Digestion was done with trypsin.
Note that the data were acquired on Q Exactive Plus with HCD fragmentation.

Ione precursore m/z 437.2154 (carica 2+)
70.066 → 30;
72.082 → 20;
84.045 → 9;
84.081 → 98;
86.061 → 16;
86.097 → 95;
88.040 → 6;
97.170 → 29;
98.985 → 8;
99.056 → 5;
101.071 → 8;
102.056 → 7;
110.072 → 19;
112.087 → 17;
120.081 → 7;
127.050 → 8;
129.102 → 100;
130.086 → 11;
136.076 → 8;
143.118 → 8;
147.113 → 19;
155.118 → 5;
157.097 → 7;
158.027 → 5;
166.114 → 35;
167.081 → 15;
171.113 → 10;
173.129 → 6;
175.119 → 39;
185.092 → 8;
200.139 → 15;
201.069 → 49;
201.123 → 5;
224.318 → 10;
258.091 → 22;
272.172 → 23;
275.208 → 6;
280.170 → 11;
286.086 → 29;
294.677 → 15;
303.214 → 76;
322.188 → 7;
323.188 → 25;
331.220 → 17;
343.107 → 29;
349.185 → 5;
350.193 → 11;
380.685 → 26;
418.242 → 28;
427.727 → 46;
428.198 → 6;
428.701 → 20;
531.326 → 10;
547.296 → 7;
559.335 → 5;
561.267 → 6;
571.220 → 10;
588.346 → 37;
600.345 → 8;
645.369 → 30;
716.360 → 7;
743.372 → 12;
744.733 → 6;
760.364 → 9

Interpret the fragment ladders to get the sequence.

The precursor m/z of 437.2154 at charge 2+ translates to a neutral mass of 872.416 Da.

y ladder, read from the C-terminal end, beginning with water plus a proton (19.018):
y1 175.119: +156.101 = R
y2 303.214: +128.095 = K
y3 418.242: +115.028 = D
y4 531.326: +113.084 = L/I
y5 588.346: +57.020 = G
y6 645.369: +57.023 = G
Last y ion to MH+: 228.05 = C(+125.05)

We read the b series from the N-terminus, starting from a proton (1.007):
b2 286.086: +285.079 = a gap (could be C(+125.05) + G, in either order)
b3 343.107: +57.021 = G
b5 571.220: +228.113 = a gap (could be D + L/I, or E + V, or M + P, in either order)
Subtract the last b ion from the whole peptide (MH+, less water): 284.19 = a gap (could be K + R, in either order)

The matching peptide is C[Nethylmaleimide]GGIDKR; 872.417 Da is its calculated mass. Caveat: nothing in these steps tells L from I.

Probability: 99%
Peak identities: 84.081 -> imm. K-NH3, 86.097 -> imm. L/I, 303.214 -> y2+, 201.069 -> a1+, 175.119 -> y1+, 588.346 -> y5+, 645.369 -> y6+, 343.107 -> b3+, 286.086 -> b2+, 418.242 -> y3+, 323.188 -> y6++, 258.091 -> a2+, 428.701 -> precursor-NH3++, 112.087 -> imm. R-NH3, 294.677 -> y5++, 531.326 -> y4+, 571.220 -> b5+, 88.040 -> imm. D